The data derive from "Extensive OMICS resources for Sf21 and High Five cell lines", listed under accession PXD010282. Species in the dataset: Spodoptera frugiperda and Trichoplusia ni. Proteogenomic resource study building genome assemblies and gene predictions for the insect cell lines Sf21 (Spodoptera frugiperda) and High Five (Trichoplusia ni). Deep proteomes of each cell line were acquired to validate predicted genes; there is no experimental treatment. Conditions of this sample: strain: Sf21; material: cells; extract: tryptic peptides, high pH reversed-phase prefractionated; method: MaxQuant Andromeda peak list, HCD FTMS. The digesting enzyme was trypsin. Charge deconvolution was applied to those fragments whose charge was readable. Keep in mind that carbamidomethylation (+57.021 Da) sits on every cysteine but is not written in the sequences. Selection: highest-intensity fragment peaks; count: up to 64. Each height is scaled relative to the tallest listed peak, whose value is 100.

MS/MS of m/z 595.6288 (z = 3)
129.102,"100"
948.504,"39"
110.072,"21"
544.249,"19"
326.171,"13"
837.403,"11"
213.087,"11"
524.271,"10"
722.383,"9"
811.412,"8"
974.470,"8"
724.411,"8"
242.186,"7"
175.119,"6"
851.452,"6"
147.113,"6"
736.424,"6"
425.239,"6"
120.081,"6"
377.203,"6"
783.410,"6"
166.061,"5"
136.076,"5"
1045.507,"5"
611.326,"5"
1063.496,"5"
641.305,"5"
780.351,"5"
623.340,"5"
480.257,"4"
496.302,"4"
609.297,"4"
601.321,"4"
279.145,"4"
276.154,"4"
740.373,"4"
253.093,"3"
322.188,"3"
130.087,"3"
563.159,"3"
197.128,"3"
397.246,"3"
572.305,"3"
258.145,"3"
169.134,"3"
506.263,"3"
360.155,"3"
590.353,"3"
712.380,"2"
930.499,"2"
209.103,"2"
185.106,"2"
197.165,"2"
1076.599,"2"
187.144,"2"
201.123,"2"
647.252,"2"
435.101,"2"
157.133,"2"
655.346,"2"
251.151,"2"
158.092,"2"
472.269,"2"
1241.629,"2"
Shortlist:
1. (+27.99)-RPFDPVAHDLEASFR (85%)
Mods: formylation on the N-terminus; Formula: C80H117N23O24; Cleavages seen: 11 of 14; Precursor neutral mass: 1783.865 Da; Order taken from the database: P2-D4, A12-S13
Labelled peaks: 110.072 [immonium H], 120.081 [immonium F], 158.092 [y1-NH3], 175.119 [y1], 185.106 [b1], 322.188 [y2], 360.155 [internal PFD], 480.257 [y4], 544.249 [b4], 609.297 [y5], 641.305 [b5], 712.380 [a6], 722.383 [y6], 740.373 [b6], 783.410 [a7], 811.412 [b7], 837.403 [y7], 974.470 [y8], 1045.507 [y9], 1063.496 [b9], 1241.629 [y11]